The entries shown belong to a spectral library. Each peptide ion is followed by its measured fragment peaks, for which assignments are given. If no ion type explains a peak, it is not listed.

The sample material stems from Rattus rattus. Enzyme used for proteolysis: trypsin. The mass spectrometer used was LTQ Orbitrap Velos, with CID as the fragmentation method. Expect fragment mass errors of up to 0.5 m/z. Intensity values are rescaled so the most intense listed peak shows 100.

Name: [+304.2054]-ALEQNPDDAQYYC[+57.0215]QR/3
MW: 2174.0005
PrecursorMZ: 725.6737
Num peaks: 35
303.34 4 y2+
376.43 12 b1+
463.33 33 y3+
464.34 7 y3+ iso1
489.44 15 b2+
594.55 20 b8++
609.36 3 y4-NH3+
618.51 9 b3+
626.38 62 y4+
627.37 19 y4+ iso1
629.82 14 b9++
658.59 34 y10++
694.13 14 b10++
746.58 19 b4+
747.56 6 b4+ iso1
766.78 10 b11-H2O++
775.69 100 b11++
789.45 56 y5+
790.45 22 y5+ iso1
842.61 3 b5-H2O+
843.63 7 b5-NH3+
857.24 14 b12++
860.61 61 b5+
861.56 23 b5+ iso1
917.47 18 y6+
918.50 10 y6+ iso1
988.54 5 y7+
989.56 3 y7+ iso1
1072.64 3 b7+
1103.56 4 y8+
1187.70 4 b8+
1258.66 4 b9+
1259.68 3 b9+ iso1
1315.57 4 y10+
1386.68 3 b10+
P(correct): 0.99

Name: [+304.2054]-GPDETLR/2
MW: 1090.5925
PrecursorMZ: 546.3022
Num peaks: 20
175.10 14 y1+
288.33 8 y2+
362.31 38 b1+
389.31 28 y3+
390.35 6 y3+ iso1
500.27 16 y4-H2O+
518.28 100 y4+
519.28 24 y4+ iso1
574.30 70 b3+
575.28 14 b3+ iso1
633.46 6 y5+
675.38 6 a4+
703.44 23 b4+
704.51 5 b4+ iso1
730.45 40 y6+
731.42 12 y6+ iso1
786.45 18 b5-H2O+
804.48 16 b5+
805.49 5 b5+ iso1
917.52 12 b6+
P(correct): 0.99

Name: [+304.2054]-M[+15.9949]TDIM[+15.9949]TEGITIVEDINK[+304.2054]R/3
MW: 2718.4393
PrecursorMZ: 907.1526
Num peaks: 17
417.95 90 y4++
452.34 41 b1+
668.38 66 b3+
696.70 45 y9++
721.58 42 y3+
781.52 66 b4+ or y11++
834.66 54 y4+
928.42 34 b5+
949.71 63 y5+
950.69 34 y5+ iso1
1026.89 67 y15++
1078.67 100 y6+
1079.69 48 y6+ iso1
1158.59 36 b7+
1215.68 28 b8+
1391.80 40 y9+
1392.83 33 y9+ iso1
P(correct): 0.99